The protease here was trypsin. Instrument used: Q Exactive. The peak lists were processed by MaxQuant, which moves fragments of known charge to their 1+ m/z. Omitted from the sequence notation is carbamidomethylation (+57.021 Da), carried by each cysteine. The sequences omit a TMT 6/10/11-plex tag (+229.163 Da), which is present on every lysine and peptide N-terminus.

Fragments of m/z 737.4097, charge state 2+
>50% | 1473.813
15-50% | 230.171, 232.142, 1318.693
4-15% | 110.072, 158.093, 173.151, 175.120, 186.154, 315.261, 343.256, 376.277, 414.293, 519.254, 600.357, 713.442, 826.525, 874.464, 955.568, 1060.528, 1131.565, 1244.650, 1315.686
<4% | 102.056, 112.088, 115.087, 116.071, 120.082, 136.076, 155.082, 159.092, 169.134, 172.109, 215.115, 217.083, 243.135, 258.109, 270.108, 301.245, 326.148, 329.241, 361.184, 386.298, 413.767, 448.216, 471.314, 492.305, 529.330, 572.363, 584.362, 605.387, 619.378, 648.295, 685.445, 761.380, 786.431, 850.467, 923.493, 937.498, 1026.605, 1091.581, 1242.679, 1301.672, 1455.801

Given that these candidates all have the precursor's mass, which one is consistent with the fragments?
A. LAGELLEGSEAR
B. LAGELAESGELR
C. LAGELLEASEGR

The answer is C. Matched b and y ions stand at 14 for A, 10 for B and 19 for C.

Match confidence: very high, 99%
Annotation:
175.120 → y1
232.142 → y2
361.184 → y3
448.216 → y4
519.254 → y5
648.295 → y6
761.380 → y7
874.464 → y8
1060.528 → y10
1131.565 → y11
343.256 → b1
414.293 → b2
471.314 → b3
600.357 → b4
713.442 → b5
826.525 → b6
955.568 → b7
1026.605 → b8
1242.679 → b10
158.093 → y1-NH3
215.115 → y2-NH3
315.261 → a1
386.298 → a2
572.363 → a4
685.445 → a5
1473.813 → precursor
258.109 → int(AGE)
102.056 → immonium E
112.088 → immonium R-NH3
230.171 → tag ion